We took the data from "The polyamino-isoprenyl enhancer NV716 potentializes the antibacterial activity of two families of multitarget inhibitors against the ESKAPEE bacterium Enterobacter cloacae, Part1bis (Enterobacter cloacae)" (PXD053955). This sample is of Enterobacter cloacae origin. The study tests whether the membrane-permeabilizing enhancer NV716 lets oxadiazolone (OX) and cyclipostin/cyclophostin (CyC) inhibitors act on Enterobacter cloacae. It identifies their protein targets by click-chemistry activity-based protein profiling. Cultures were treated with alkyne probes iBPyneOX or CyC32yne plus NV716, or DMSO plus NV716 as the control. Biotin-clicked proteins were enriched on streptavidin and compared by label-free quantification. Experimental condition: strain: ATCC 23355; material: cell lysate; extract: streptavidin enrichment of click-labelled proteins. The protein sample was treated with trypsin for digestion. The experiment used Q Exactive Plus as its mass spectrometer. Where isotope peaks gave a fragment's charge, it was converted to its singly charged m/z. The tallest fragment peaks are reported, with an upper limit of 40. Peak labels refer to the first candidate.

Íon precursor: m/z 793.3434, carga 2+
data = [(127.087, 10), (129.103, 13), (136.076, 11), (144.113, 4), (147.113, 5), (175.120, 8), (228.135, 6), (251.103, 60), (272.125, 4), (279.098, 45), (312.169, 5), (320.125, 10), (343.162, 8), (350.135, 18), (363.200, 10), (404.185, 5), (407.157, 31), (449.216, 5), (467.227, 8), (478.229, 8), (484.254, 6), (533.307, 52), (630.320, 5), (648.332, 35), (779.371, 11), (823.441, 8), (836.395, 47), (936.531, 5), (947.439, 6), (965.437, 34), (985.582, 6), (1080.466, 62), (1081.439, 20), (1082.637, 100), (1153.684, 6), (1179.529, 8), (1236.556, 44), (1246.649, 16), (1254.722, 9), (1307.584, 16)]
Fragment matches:
y1 175.120
y3 363.200
y5 533.307
y6 648.332
y7 779.371
y8 836.395
y9 965.437
y10 1080.466
y11 1179.529
y12 1236.556
y13 1307.584
b2 279.098
b3 350.135
b4 407.157
y6-H2O 630.320
a2 251.103
int AGV 228.135
int GVD 272.125
int AGVD 343.162
Imm-Y 136.076
Suggested sequence: DYAGVDEGMN(deam)GLSTR
Chance of being right: 0.99
PTMs: deamidation on N10 | Calculated monoisotopic mass: 1584.6726 Da | Mass error: -0.2 ppm | Matched intensity: 67% | Bonds covered: 11 of 14 | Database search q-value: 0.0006 | Observed mass: 1584.672 Da